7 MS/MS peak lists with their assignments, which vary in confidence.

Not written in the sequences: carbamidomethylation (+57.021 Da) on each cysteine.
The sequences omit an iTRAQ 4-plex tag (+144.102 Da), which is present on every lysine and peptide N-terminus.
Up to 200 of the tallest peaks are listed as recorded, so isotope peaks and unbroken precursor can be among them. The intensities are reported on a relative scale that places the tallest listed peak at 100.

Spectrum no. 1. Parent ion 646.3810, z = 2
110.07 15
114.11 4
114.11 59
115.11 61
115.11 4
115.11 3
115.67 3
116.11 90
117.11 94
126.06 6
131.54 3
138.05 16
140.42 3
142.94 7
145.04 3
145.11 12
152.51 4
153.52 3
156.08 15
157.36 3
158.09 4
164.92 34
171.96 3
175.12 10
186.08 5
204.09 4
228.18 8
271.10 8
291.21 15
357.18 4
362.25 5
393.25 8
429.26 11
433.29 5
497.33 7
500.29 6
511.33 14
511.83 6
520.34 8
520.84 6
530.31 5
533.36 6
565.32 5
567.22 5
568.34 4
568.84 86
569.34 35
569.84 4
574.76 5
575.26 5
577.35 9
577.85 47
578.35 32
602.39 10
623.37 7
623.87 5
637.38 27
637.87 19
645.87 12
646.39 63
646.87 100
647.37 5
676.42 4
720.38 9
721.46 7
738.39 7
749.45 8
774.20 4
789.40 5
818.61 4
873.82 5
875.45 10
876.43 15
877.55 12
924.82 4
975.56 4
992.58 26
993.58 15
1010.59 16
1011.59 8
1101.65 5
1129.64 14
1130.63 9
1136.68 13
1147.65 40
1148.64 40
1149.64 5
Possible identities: {"KANFKDH": 0.60}
Fragment assignments: 156.08 is y1 +H, 271.10 is y2 +D, 875.45 is y6, 602.39 is b3 +KAN, 749.45 is b4 +F, 511.33 is b5++ +K, 1136.68 is b6 +D, 568.84 is b6++, 721.46 is a4, 637.38 is precursor-H2O++, 637.87 is precursor-NH3++, 110.07 is Imm-H, 145.11 is tag ion, 114.11 is tag reporter, 114.11 is tag reporter, 115.11 is tag reporter, 115.11 is tag reporter, 115.11 is tag reporter, 116.11 is tag reporter, 117.11 is tag reporter, 511.83 is b5++ M+1, 569.34 is b6++ M+1, 569.84 is b6++ M+2

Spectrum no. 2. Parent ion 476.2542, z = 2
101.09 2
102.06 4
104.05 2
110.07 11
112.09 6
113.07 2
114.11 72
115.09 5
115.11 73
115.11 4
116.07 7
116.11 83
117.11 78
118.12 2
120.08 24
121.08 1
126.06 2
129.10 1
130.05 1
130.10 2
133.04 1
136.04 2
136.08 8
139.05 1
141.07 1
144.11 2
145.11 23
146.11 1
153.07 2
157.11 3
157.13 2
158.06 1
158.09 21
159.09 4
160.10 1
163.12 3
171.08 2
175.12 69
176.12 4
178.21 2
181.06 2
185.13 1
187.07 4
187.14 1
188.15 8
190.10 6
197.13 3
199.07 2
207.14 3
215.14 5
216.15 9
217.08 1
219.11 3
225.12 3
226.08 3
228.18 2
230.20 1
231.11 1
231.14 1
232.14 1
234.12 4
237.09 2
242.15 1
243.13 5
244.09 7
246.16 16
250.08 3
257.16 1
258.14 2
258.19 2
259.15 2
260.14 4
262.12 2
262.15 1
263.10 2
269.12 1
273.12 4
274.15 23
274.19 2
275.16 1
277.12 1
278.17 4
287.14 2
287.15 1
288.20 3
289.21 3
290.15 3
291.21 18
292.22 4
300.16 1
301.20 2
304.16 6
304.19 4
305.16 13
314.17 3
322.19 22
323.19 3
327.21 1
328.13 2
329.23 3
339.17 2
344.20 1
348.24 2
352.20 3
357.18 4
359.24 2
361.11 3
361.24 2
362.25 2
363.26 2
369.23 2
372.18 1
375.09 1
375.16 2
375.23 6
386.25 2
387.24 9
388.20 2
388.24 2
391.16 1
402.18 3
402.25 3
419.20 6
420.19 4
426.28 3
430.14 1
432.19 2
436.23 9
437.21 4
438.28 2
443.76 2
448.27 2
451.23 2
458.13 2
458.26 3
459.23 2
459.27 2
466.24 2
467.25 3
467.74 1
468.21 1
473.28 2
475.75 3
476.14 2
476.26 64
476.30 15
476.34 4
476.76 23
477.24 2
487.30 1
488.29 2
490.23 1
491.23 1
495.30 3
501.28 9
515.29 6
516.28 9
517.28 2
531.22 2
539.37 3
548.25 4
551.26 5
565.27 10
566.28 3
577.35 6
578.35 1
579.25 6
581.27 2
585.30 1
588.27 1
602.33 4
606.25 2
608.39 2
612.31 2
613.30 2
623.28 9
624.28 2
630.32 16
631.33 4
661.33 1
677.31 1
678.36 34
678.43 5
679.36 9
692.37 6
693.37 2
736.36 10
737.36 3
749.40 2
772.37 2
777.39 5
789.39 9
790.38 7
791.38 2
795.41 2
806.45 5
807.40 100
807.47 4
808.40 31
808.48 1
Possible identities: {"AIGEFDR": 0.65}
Fragment assignments: 175.12 is y1 +R, 290.15 is y2 +D, 437.21 is y3 +F, 623.28 is y5 +GE, 736.36 is y6 +I, 216.15 is b1 +A, 329.23 is b2 +I, 386.25 is b3 +G, 515.29 is b4 +E, 777.39 is b6 +FD, 157.11 is y1-H2O, 158.09 is y1-NH3, 273.12 is y2-NH3, 419.20 is y3-H2O, 420.19 is y3-NH3, 548.25 is y4-H2O, 606.25 is y5-NH3, 188.15 is a1, 487.30 is a4, 749.40 is a6, 467.25 is precursor-H2O++, 476.26 is precursor++, 300.16 is int. IGE, 102.06 is Imm-E, 112.09 is Imm-R-NH3, 120.08 is Imm-F, 145.11 is tag ion, 114.11 is tag reporter, 115.11 is tag reporter, 115.11 is tag reporter, 116.11 is tag reporter, 117.11 is tag reporter, 118.12 is tag reporter M+1, 121.08 is Imm-F M+1, 146.11 is tag ion M+1, 176.12 is y1 M+1, 467.74 is precursor-H2O++ M+1, 476.76 is precursor++ M+1, 624.28 is y5 M+1, 737.36 is y6 M+1

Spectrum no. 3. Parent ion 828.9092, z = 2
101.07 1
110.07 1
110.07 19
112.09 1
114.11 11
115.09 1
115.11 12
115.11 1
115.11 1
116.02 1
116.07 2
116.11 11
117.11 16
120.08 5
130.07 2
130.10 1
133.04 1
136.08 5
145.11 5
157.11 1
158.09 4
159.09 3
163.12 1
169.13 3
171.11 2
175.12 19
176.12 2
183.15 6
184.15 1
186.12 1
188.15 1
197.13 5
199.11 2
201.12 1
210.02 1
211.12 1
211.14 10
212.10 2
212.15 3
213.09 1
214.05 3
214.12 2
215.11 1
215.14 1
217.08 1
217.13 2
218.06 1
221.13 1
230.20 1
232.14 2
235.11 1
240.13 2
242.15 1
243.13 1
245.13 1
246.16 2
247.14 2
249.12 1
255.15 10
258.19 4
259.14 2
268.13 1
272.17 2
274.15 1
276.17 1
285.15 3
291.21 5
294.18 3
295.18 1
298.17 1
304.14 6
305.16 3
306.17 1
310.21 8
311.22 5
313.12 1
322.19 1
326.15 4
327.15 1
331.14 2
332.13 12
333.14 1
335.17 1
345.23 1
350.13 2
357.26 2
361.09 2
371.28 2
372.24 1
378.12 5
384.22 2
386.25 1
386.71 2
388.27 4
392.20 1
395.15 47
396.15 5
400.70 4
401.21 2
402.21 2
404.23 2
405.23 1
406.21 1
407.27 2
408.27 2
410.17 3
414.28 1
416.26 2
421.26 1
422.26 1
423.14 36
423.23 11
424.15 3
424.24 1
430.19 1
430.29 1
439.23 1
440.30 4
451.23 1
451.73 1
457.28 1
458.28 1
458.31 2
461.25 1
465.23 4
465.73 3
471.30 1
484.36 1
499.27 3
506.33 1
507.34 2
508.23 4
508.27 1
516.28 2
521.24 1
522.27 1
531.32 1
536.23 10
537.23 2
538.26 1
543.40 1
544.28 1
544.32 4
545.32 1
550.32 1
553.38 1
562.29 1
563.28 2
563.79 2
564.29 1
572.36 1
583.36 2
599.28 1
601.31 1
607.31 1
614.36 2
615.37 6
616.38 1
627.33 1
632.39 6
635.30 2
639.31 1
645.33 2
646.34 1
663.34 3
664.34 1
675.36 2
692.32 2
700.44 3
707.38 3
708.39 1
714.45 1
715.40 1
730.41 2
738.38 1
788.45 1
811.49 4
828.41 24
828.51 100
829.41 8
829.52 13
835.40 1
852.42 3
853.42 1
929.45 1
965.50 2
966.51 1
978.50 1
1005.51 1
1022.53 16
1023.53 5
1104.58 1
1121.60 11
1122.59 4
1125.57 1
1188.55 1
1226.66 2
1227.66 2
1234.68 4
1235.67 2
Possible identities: unidentified

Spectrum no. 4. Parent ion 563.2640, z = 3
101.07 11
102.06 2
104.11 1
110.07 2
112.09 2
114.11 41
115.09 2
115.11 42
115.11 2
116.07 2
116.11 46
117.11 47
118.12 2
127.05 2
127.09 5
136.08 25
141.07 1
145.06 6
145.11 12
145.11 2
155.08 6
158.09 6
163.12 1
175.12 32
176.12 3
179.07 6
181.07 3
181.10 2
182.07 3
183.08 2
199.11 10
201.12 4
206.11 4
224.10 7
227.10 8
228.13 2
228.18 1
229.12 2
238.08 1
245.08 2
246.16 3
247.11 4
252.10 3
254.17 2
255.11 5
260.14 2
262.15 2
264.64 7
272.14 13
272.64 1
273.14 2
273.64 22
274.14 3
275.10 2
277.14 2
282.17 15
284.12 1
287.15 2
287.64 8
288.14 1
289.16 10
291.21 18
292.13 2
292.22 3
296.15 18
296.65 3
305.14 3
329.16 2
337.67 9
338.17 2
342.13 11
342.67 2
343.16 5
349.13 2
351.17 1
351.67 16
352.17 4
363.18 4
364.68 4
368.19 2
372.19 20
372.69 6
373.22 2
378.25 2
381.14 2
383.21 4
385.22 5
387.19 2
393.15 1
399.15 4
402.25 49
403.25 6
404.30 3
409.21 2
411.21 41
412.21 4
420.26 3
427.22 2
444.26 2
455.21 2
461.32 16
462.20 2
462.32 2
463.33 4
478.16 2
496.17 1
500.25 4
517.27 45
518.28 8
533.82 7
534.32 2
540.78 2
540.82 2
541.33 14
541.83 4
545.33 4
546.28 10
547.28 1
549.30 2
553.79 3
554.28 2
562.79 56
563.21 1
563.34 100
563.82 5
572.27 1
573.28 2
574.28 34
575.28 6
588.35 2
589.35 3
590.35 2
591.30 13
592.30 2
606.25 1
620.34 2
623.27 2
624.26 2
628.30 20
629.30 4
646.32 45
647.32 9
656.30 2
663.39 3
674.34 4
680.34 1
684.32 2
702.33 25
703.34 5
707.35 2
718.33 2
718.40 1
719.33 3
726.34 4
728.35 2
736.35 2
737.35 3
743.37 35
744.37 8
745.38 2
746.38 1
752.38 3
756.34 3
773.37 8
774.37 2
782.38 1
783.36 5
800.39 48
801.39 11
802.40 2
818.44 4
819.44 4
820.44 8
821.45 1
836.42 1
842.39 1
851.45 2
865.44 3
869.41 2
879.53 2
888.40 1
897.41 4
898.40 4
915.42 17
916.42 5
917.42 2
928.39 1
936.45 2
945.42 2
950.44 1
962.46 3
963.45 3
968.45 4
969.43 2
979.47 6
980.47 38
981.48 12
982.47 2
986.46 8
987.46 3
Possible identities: unassigned

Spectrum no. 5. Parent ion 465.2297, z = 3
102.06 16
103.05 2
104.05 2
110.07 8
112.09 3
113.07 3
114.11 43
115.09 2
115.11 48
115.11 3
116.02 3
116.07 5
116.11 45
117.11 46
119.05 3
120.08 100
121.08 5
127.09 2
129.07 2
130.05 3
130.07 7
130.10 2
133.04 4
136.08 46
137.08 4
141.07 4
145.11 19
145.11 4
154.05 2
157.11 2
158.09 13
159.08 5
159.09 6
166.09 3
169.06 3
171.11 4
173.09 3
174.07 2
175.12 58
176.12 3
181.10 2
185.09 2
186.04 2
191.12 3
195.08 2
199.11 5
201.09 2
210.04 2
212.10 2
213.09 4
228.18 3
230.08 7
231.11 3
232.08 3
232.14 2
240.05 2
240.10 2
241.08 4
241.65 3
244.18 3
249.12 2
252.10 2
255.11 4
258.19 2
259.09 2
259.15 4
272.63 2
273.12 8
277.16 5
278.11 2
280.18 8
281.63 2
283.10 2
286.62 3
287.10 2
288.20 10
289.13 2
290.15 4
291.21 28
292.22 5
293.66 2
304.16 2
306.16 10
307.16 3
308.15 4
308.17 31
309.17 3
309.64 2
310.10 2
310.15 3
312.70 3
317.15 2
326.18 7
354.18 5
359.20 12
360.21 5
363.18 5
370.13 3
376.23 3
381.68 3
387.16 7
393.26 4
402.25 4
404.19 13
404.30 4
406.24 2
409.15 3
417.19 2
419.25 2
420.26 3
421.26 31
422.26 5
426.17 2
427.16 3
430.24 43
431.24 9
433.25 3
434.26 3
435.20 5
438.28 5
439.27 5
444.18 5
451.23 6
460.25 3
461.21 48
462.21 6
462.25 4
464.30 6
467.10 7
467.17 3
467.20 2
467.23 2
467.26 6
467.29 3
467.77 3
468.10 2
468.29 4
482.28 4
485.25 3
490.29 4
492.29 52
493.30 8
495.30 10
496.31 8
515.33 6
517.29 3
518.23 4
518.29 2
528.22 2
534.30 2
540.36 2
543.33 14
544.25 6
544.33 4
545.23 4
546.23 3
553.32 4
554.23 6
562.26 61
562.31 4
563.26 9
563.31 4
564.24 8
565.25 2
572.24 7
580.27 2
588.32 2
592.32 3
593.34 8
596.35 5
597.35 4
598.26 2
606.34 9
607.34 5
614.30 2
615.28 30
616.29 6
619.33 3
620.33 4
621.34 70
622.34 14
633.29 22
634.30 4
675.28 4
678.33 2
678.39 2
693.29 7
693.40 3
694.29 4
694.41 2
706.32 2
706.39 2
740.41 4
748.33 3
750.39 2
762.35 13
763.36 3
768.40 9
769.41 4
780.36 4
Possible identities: no confident match

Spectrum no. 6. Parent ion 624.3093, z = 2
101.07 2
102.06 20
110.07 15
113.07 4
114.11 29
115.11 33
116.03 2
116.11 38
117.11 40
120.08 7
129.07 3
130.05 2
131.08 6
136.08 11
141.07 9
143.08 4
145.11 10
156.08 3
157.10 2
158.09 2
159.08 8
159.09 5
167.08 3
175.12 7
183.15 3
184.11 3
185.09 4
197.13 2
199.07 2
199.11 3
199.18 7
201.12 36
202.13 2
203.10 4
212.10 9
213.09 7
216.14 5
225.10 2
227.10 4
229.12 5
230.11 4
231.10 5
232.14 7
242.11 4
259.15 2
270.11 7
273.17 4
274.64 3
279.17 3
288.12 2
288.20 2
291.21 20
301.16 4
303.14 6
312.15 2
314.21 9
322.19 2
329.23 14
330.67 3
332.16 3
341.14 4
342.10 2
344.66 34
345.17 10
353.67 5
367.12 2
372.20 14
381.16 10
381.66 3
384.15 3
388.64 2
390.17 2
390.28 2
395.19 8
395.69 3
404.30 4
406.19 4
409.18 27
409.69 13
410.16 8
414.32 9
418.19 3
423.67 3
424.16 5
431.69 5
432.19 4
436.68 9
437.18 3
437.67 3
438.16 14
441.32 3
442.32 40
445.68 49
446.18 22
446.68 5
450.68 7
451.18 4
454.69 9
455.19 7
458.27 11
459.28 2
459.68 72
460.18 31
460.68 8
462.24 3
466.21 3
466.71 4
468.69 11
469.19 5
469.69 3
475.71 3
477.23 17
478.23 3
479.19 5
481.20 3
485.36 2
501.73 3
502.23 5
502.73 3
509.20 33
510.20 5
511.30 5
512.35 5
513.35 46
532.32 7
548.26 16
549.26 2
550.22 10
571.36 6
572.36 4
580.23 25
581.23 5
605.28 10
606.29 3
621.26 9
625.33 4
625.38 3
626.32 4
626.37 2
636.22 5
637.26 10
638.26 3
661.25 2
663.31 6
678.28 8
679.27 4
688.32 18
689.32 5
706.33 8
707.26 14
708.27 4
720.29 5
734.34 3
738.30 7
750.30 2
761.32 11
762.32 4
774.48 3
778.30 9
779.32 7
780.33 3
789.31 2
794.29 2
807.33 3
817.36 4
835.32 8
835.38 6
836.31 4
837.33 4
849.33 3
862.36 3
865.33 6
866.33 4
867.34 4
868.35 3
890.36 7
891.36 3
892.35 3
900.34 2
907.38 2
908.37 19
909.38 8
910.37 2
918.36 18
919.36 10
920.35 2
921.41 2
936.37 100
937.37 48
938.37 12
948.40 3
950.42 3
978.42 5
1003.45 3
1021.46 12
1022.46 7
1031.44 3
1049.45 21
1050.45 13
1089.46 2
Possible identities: none found

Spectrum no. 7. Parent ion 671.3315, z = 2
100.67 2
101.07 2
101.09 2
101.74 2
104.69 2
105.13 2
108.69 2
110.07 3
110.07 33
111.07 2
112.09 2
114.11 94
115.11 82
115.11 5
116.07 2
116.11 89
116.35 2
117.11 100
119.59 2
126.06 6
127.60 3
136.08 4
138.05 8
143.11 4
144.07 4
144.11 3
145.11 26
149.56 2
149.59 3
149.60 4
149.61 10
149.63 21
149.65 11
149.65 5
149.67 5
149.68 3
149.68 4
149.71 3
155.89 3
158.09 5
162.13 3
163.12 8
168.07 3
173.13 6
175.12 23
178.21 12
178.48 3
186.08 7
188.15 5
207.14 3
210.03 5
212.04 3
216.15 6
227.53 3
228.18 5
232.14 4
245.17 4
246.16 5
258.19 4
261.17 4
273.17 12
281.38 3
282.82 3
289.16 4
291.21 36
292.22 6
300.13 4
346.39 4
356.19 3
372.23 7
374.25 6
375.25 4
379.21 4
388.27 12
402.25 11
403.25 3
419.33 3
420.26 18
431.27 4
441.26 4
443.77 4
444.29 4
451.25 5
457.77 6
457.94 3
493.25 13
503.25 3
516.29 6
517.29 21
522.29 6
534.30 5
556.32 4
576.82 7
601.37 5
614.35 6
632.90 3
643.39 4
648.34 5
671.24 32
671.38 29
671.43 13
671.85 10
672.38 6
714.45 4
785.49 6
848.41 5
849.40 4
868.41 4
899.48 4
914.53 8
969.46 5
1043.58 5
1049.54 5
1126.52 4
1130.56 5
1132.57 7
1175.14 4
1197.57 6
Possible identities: {"AYNAEDNEK": 0.65}
Fragment assignments: 291.21 is y1 +K, 420.26 is y2 +E, 534.30 is y3 +N, 1126.52 is y8, 216.15 is b1 +A, 379.21 is b2 +Y, 493.25 is b3 +N, 402.25 is y2-H2O, 516.29 is y3-H2O, 188.15 is a1, 136.08 is Imm-Y, 145.11 is tag ion, 114.11 is tag reporter, 115.11 is tag reporter, 115.11 is tag reporter, 116.11 is tag reporter, 117.11 is tag reporter, 292.22 is y1 M+1, 403.25 is y2-H2O M+1

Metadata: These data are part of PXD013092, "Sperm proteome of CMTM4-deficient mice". Sample source (organism): Mus musculus. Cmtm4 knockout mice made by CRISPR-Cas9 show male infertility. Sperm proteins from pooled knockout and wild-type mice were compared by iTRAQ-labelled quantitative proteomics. Recorded for this sample: material: sperm; itraq mix: Cmtm4 knockout and wild type. Enzyme: trypsin. Mass spectrometer: Q Exactive.